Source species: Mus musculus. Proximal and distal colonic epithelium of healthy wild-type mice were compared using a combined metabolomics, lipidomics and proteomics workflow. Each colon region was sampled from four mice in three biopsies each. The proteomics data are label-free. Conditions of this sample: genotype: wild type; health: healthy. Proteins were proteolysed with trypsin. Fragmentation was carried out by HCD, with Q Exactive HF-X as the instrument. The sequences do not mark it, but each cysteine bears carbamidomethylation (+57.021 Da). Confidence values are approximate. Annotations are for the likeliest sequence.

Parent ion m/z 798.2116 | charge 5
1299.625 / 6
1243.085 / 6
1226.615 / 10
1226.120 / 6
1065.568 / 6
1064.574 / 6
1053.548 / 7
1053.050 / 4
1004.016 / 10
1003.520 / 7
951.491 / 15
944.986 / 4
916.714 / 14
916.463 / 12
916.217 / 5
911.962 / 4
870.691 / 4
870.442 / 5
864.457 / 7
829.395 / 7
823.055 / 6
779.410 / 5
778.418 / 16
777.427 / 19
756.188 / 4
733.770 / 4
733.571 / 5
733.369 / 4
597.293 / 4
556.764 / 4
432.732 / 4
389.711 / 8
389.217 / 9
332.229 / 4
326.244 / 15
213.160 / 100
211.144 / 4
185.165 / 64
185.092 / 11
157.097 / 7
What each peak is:
- internal VG, 157.097
- internal PS, 185.092
- a2, 185.165
- internal LP, 211.144
- b2, 213.160
- b3, 326.244
- y3, 332.229
- y7^2, 389.217
- y8^2, 432.732
- y7, 777.427
- y8, 864.457
- y9, 951.491
- y19^2, 1003.520
- y19^2 iso1, 1004.016
- y20^2, 1053.050
- y20^2 iso1, 1053.548
- y10, 1064.574
- y24^2, 1226.120
- y24^2 iso1, 1226.615
Putative peptide: LVLPSPLYHCLGSVGGTMVSMMHGATLLLSSPSFNGKK
Estimated confidence: probable
Other candidates: none in contention
Modified residues: only the fixed ones
Calculated monoisotopic mass: 3986.0290 Da
Precursor error: -1.9 ppm
Backbone bonds with an ion: 10 of 37
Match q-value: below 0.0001
Protein: Medium-chain acyl-CoA ligase ACSF2, mitochondrial (Acsf2, Q8VCW8)
Order taken from the database: L1-V2, P4-V14, G15-M18, S20-L28, P32-N35, G36-K38